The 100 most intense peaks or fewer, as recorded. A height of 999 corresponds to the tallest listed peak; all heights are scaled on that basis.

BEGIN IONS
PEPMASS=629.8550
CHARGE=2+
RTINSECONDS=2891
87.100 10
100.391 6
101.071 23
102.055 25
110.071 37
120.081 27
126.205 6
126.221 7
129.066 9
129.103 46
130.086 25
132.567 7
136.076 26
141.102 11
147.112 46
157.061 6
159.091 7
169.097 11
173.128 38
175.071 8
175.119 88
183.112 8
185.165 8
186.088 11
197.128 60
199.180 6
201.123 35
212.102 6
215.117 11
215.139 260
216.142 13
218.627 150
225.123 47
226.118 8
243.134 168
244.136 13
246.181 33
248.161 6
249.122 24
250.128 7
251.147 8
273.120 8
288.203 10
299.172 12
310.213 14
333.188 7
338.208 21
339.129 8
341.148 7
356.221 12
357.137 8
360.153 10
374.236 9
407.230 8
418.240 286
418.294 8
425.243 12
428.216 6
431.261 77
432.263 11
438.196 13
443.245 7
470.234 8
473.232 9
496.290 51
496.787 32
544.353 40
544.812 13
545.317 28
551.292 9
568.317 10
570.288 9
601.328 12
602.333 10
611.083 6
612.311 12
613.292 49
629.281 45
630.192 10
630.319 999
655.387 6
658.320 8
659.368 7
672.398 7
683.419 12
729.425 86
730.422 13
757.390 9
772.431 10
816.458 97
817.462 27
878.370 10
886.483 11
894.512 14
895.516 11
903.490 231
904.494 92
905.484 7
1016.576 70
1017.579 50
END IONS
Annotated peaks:
147.112	y1
246.181	y2
374.236	y3
431.261	y4
672.398	y6
729.425	y7
816.458	y8
903.490	y9
1016.576	y10
243.134	b2
356.221	b3
443.245	b4
129.103	y1-18
130.086	y1-17
225.123	b2-18
338.208	b3-18
425.243	b4-18
102.055	a1
215.139	a2
157.061	internal SS-18
173.128	internal IS-28
175.071	internal SS
183.112	internal IS-18
186.088	internal GQ
201.123	internal IS
273.120	internal SGQ
299.172	internal GQL
360.153	internal SSGQ
101.071	imm. Q
216.142	a2 M+1
244.136	b2 M+1
432.263	y4 M+1
730.422	y7 M+1
817.462	y8 M+1
904.494	y9 M+1
1017.579	y10 M+1
Shortlist:
1. ELISSGQLGQVK 99%
Elemental formula: C54H95N15O19; Theoretical neutral mass: 1257.6929 Da; Intensity explained: 41%; Source protein: Trans-1,2-dihydrobenzene-1,2-diol dehydrogenase (Dmel\CG3609, Q9VQB4); Protein positions: 139-150; Protein's organism: Drosophila melanogaster; Observed mass: 1257.695 Da; Stretches of unproven order: E1-L2, Q7-L8

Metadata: The biological material was derived from Drosophila melanogaster. The peptides come from proteins digested with trypsin. Tandem mass spectra were obtained on Q Exactive HF by means of HCD fragmentation.